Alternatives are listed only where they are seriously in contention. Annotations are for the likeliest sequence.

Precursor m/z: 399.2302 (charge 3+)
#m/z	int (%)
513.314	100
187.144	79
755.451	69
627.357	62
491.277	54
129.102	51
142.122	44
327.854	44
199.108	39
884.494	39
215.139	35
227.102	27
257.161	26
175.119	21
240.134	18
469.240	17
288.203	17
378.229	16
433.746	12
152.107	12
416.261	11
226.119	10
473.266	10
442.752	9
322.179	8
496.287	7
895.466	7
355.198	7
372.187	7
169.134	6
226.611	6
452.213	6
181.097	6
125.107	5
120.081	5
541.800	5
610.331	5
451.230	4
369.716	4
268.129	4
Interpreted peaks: 175.119 = y1, 288.203 = y2, 416.261 = y3, 513.314 = y4, 257.161 = y4++, 627.357 = y5, 755.451 = y6, 378.229 = y6++, 884.494 = y7, 442.752 = y7++, 491.277 = y8++, 327.854 = y8+++, 541.800 = y9++, 215.139 = b2, 496.287 = y4-NH3, 610.331 = y5-NH3, 369.716 = y6-NH3++, 433.746 = y7-H2O++, 187.144 = a2, 181.097 = int. TP-H2O, 199.108 = int. TP, 226.119 = int. PQ, 227.102 = int. PE, 355.198 = int. PEK, 372.187 = int. EKN, 469.240 = int. PEKN
Peptide: ITPEKNPQLR (0.99)
Modified residues: none
Calculated mass: 1194.6721 Da
Mass error: -2.8 ppm
Share of listed intensity explained: 80%
Specificity: one end was not made by the enzyme
Residues the ladder does not order: none

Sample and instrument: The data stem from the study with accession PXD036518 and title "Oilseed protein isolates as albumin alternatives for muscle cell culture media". Sample conditions: organism: Glycine max; material: soybean protein isolate; extract: alkaline extraction, acid precipitation, soluble at pH 7.2, ultrafiltration 3 kDa. For digestion, trypsin was used. Run on Orbitrap Exploris 480, fragmented with HCD.